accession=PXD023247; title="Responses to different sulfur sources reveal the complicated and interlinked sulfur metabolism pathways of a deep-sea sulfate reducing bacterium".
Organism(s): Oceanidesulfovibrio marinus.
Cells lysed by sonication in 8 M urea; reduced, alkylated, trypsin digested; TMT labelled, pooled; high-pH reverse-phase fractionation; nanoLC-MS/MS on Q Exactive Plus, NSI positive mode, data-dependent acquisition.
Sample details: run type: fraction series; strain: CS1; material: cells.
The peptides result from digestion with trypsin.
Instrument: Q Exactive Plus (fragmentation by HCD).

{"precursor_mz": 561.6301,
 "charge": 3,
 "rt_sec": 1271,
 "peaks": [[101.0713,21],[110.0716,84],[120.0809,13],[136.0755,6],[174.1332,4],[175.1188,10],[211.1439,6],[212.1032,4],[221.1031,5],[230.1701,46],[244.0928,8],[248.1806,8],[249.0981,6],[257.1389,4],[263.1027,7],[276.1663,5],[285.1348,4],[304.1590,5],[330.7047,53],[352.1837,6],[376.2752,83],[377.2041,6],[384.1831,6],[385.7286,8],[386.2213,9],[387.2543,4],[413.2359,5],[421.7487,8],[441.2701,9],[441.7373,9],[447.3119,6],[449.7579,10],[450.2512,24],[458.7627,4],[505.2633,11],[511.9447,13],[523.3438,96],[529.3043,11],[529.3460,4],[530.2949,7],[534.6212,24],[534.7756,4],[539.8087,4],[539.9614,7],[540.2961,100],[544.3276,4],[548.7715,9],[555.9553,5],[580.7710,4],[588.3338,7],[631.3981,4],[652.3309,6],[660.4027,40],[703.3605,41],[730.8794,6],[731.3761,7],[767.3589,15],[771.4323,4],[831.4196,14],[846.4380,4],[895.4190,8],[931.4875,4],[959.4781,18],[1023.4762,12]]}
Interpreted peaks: 376.2752 [y(1)]; 523.3438 [y(2)]; 660.4027 [y(3)]; 330.7047 [y(3) 2+]; 458.7627 [y(5) 2+]; 377.2041 [b(1)]; 505.2633 [b(2)]; 652.3309 [b(3)]; 767.3589 [b(4)]; 895.4190 [b(5)]; 1023.4762 [b(6)]; 580.7710 [b(7) 2+]; 771.4323 [y(4)-NH3]; 386.2213 [y(4)-NH3 2+]; 450.2512 [y(5)-NH3 2+]; 588.3338 [b(3)-CH4SO]; 703.3605 [b(4)-CH4SO]; 831.4196 [b(5)-CH4SO]; 959.4781 [b(6)-CH4SO]; 540.2961 [parent-CH4SO 3+]; 555.9553 [parent-NH3 3+]; 244.0928 [int DQ]; 257.1389 [int HF-CO]; 263.1027 [int FD]; 285.1348 [int HF]; 101.0713 [imm Q]; 110.0716 [imm H]; 120.0809 [imm F]; 230.1701 [tag ion]
Top candidate: [+229.1629]-M[+15.9949]QFDQQHFK[+229.1629]
Certainty: 0.99
PTMs: a TMT 6/10/11-plex tag on the N-terminus, oxidation on M1 and a TMT 6/10/11-plex tag on K9
Formula: C70[13C]8H117N17[15N]2O20S
Calculated monoisotopic mass: 1681.8652 Da
Error: +1.9 ppm
Explained intensity: 76%
Cleavages seen: 8 of 8
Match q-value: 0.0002